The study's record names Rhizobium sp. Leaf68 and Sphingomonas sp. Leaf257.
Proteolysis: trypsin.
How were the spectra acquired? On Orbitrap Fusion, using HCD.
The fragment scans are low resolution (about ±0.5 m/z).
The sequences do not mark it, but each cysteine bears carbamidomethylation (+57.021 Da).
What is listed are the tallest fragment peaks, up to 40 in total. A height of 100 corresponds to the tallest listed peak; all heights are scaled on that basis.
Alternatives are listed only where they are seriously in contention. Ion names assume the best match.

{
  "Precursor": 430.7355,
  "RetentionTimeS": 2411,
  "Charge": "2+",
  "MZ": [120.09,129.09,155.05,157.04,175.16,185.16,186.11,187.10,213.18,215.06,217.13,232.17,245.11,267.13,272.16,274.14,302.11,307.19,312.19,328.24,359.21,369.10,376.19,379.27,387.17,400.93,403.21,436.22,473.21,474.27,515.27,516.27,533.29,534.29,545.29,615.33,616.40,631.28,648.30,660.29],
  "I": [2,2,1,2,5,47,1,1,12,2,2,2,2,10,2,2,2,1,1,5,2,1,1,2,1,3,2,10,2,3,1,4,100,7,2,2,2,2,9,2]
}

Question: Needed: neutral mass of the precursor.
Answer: Taking the proton mass 1.00728 off the m/z and then multiplying by 2 gives 859.456 Da.

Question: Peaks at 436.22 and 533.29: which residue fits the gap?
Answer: Taking the difference yields 97.07, in agreement with proline (P), residue mass 97.05.

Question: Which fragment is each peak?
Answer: y1 (175.16); y3 (379.27); y4 (436.22); y5 (533.29); y5++ (267.13); y6 (648.30); b2 (213.18); b3 (328.24); y5-NH3 (516.27); a2 (185.16); immonium F (120.09); y5 13C (534.29)

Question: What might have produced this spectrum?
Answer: LVDPGFGR (99%)

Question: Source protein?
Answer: Branched-chain-amino-acid aminotransferase (HLV41_11260, A0A7Y7QX22, Sphingomonas sanguinis), residues 29 to 36 (other genes whose proteins hold it: 4).

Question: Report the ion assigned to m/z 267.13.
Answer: Assignment for m/z 267.13: y5++, i.e. the last 5 residues (PGFGR), charge 2+.

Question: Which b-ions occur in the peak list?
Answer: b2 and b3.

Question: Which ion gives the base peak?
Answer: Assignment for m/z 533.29: y5, i.e. the last 5 residues (PGFGR), charge 1+.